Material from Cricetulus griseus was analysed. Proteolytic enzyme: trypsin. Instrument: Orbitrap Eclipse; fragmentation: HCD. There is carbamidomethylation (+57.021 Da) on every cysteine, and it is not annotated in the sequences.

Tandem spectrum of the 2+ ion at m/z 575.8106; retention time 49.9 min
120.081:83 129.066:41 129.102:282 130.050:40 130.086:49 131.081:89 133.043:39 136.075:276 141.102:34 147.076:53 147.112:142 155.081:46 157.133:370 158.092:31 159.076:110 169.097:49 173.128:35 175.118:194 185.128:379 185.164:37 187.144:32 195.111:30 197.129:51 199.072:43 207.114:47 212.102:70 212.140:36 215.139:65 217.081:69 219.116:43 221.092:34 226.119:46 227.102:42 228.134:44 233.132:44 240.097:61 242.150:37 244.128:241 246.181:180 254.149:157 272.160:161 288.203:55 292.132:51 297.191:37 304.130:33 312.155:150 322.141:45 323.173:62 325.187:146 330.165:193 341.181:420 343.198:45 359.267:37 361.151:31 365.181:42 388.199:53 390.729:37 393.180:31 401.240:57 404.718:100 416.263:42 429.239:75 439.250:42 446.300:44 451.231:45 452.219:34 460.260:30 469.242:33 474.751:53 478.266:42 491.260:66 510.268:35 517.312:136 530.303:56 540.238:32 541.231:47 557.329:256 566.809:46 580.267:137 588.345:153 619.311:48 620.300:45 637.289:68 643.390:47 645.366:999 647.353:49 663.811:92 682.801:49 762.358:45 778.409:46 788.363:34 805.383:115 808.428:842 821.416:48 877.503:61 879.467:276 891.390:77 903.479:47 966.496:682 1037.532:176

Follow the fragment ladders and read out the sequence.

Neutral precursor mass: 1149.607 Da, from m/z 575.8106 at charge 2+.

y series, C-terminal end first, starting from the mass of water plus a proton (19.018):
y1 175.118: +156.100 = R
y2 288.203: +113.085 = L/I
y3 416.263: +128.060 = Q
y4 517.312: +101.049 = T
y5 588.345: +71.033 = A
y6 645.366: +57.021 = G
y7 808.428: +163.062 = Y
y8 879.467: +71.039 = A
y9 966.496: +87.029 = S
y10 1037.532: +71.036 = A
From: last y ion; to: whole peptide (MH+); difference: 113.08 = L/I

For the b series, read from the N-terminus and start from a proton (1.007):
b2 185.128: +184.121 = a gap that could be A + L/I
b3 272.160: +87.032 = S
b4 343.198: +71.038 = A

This spectrum was matched to LASAYGATQLR, which has a computed mass of 1149.614 Da. The masses do not tell L from I, so that choice is not read from the ladders.

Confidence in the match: 99%
What each peak is: y1 +R at 175.118; y2 +L at 288.203; y3 +Q at 416.263; y4 +T at 517.312; y5 +A at 588.345; y6 +G at 645.366; y7 +Y at 808.428; y7++ at 404.718; y8 +A at 879.467; y9 +S at 966.496; y10 +A at 1037.532; b2 +LA at 185.128; b3 +S at 272.160; b4 +A at 343.198; y1-NH3 at 158.092; y9-H2O++ at 474.751; y10-H2O++ at 510.268; b3-H2O at 254.149; b4-H2O at 325.187; a2 at 157.133; precursor-H2O++ at 566.809; int(GA) at 129.066; int(AS-CO) at 131.081; int(AS) at 159.076; int(YG) at 221.092; int(QL) at 242.150; int(SAY-H2O) at 304.130; int(SAY) at 322.141; immonium Y at 136.075